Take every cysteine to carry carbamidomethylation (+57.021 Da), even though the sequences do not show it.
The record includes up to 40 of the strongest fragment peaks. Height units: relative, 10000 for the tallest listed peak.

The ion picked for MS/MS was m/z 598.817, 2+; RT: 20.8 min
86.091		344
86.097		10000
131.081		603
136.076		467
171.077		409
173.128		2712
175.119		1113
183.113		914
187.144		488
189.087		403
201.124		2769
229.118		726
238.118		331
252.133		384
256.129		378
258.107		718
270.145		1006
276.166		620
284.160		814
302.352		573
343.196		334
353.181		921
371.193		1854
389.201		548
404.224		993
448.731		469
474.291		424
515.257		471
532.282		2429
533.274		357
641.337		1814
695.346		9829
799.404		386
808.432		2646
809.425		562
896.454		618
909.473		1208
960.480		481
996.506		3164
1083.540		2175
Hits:
1. ISSTIYQQTR [0.99]
Modified residues: none; Calculated monoisotopic mass: 1195.6197 Da; Matched intensity: 80%; Cleavages seen: 9 of 9; Protein match: Histone H4 (QR46_4848, A0A132NMD7); Protein positions: 43-52; Species: Giardia duodenalis; Observed mass: 1195.619 Da; Stretches of unproven order: none
Peak annotations:
86.097 imm L/I
136.076 imm Y
171.077 internal ST-H2O
173.128 a2
175.119 y1
183.113 b2-H2O
189.087 internal ST
201.124 b2
270.145 b3-H2O
276.166 y2
371.193 b4-H2O
389.201 b4
404.224 y3
515.257 y4-NH3
532.282 y4
533.274 y9-H2O^2
695.346 y5
808.432 y6
909.473 y7
996.506 y8
1083.540 y9

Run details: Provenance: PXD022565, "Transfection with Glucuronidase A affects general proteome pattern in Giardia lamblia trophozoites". The material is from Giardia duodenalis assemblage B. The sample: strain: WBC6; material: trophozoites; genotype: wild type (untransfected); medium: modified TYI-S-33. enzyme=trypsin. Note that the data were acquired on Q Exactive HF with HCD fragmentation.